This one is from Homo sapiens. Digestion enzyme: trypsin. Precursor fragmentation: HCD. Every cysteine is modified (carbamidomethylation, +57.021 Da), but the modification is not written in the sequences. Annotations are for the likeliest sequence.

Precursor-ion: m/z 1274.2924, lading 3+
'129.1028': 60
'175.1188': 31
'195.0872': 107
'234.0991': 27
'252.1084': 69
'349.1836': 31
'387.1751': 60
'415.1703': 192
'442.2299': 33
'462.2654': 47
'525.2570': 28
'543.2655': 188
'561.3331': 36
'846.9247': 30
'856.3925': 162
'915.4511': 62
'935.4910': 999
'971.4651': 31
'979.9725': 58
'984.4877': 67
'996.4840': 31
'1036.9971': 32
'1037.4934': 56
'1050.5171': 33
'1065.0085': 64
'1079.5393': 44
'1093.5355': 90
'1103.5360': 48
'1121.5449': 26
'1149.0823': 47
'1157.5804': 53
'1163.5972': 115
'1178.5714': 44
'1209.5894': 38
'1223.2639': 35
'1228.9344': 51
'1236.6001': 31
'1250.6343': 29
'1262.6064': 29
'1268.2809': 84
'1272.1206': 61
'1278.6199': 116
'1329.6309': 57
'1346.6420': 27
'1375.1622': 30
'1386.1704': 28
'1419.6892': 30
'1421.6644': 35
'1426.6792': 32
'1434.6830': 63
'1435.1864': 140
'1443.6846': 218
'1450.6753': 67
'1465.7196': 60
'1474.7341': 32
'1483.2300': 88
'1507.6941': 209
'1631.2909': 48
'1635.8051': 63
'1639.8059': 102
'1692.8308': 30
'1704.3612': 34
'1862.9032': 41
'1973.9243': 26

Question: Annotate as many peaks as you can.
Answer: y8 (935.4910); b26²⁺ (1443.6846); y14 (1507.6941); b4 (415.1703); b5 (543.2655); b8 (856.3925); b26-NH3²⁺ (1435.1864); y11 (1278.6199); y10 (1163.5972); b2 (195.0872); y29²⁺ (1639.8059); b19²⁺ (1093.5355); y26²⁺ (1483.2300); p-H2O³⁺ (1268.2809); b3 (252.1084); b9 (984.4877); y13 (1450.6753); y19²⁺ (1065.0085); y15 (1635.8051); b26-H2O²⁺ (1434.6830); b16²⁺ (915.4511); b23²⁺ (1272.1206); a4 (387.1751); b13 (1465.7196); b17²⁺ (979.9725); b24²⁺ (1329.6309); b18²⁺ iso1 (1037.4934); b20²⁺ (1157.5804); b10-H2O (1103.5360); y29-NH3²⁺ (1631.2909); b20-NH3²⁺ (1149.0823); y4 (462.2654); y21²⁺ (1178.5714); y17 (1862.9032); y32³⁺ (1209.5894); y5 (561.3331); internal KPTD (442.2299); y9 (1050.5171); y26-NH3²⁺ (1474.7341); b18²⁺ (1036.9971); y3 (349.1836); b17-NH3²⁺ (971.4651); y18²⁺ (996.4840); y1 (175.1188); b15²⁺ (846.9247); b15 (1692.8308); b5-H2O (525.2570); b25²⁺ (1386.1704); b3-H2O (234.0991); b10 (1121.5449)

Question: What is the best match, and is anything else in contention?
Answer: HGGYKPTDKHKTDLNHENLKGGDDLDPNYVLSSR
Probability correct: 0.99